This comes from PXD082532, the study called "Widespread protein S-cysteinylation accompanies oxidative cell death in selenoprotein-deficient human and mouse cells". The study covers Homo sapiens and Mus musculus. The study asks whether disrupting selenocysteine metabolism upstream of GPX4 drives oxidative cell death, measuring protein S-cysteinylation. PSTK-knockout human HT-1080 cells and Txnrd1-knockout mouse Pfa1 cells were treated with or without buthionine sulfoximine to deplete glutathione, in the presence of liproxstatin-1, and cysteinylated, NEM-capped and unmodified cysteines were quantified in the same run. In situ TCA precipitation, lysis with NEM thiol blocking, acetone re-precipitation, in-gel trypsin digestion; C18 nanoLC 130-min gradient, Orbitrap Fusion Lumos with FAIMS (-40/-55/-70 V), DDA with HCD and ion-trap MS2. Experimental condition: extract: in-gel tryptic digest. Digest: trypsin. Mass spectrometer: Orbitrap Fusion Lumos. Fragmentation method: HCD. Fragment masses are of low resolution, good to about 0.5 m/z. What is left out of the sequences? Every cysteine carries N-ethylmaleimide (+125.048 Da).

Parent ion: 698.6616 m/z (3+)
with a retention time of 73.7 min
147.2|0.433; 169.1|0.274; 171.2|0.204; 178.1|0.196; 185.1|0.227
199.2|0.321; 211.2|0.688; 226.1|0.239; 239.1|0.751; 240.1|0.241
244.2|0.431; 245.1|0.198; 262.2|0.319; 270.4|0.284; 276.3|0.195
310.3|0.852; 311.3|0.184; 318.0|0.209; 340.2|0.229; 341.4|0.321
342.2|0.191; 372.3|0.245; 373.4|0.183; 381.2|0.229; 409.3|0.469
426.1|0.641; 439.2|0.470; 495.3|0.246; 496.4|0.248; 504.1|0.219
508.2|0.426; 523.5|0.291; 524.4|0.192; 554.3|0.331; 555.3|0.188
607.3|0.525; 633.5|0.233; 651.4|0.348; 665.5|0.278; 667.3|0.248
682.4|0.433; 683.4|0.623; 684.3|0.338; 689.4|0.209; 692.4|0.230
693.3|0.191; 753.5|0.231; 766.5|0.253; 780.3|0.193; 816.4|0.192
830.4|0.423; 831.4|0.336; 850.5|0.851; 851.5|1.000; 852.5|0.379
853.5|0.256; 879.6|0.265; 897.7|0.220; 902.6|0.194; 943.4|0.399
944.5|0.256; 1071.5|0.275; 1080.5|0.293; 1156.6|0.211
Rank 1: [Delta:H(2)C(2)]-VLAVNQENEQLM[Oxidation]EDYEK
Confidence in the match: good, 90%
Lower-ranked matches: none close
PTMs: an acetaldehyde adduct on the N-terminus and oxidation on M12; Theoretical neutral mass: 2092.9623 Da; Mass error: +0.3 ppm; Intensity explained: 33%; Bonds covered: 12 of 16; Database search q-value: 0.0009; Precursor neutral mass: 2092.963 Da
Annotation:
b3	310.3
b2	239.1
a2	211.2
y5	683.4
y3	439.2
b4	409.3
y1	147.2
y6	830.4
y7	943.4
b6	651.4
y5+i	684.3
y4	554.3
y8	1071.5
y7+i	944.5
a5	495.3
y2	276.3